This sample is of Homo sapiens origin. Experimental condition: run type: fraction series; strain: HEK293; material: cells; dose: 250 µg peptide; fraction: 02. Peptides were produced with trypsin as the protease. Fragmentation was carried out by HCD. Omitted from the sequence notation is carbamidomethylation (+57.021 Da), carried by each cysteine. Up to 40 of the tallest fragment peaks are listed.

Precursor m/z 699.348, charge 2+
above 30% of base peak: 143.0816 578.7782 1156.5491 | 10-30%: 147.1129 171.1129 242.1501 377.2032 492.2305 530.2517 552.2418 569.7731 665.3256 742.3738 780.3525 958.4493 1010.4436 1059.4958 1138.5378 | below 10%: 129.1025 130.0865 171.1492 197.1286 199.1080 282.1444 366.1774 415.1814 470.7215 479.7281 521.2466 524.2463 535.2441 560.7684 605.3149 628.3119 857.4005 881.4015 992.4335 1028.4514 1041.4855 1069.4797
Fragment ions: 147.1129 -> y1, 377.2032 -> y3, 492.2305 -> y4, 605.3149 -> y5, 742.3738 -> y6, 857.4005 -> y7, 958.4493 -> y8, 479.7281 -> y8(2+), 1059.4958 -> y9, 530.2517 -> y9(2+), 1156.5491 -> y10, 578.7782 -> y10(2+), 628.3119 -> y11(2+), 143.0816 -> b1, 242.1501 -> b2, 129.1025 -> y1-H2O, 130.0865 -> y1-NH3, 470.7215 -> y8-H2O(2+), 1041.4855 -> y9-H2O, 521.2466 -> y9-H2O(2+), 1138.5378 -> y10-H2O, 569.7731 -> y10-H2O(2+), 171.1129 -> internal PT-CO, 197.1286 -> internal VP, 199.1080 -> internal PT, 366.1774 -> internal DHI, 415.1814 -> internal PTTD, 552.2418 -> internal PTTDH, 665.3256 -> internal PTTDHI
Proposed peptide: (+43.01)-VVPTTDHIDTEK
Conf.: confident, 99%
Modified residues: carbamylation on the N-terminus; Molecular formula: C59H96N16O23; Calculated mass: 1396.6834 Da; Bond coverage: 10 of 11; Source protein: TIP41-like protein (TIPRL, O75663); Order taken from the database: T10-E11